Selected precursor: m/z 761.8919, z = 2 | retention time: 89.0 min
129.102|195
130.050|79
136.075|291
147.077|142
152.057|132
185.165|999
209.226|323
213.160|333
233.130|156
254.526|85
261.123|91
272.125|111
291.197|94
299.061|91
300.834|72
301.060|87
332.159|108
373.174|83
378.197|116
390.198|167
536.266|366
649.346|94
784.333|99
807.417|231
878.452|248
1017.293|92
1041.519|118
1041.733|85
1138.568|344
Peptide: IVGDPYASAISASGSK [0.99]
Modified residues: none
Bonds covered: 8 of 15
Source protein: Exo-beta-1,3-glucanase, putative (AFUA_3G07520, Q4WWY2)
Residues the ladder does not order: I1-V2, G3-D4, S8-A9, S11-A12, S13-K16
Peaks accounted for: {"a2": 185.165, "y6": 536.266, "y12": 1138.568, "b2": 213.160, "imm Y": 136.075, "y10": 878.452, "y9": 807.417, "y1-H2O": 129.102, "y11": 1041.519, "y4": 378.197, "int. VGD": 272.125, "int. PYA": 332.159, "y7": 649.346, "int. PY": 261.123}

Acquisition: The sample: strain: CEA10; material: resting conidia. Digestion protease: trypsin. Note that the instrument was Q Exactive.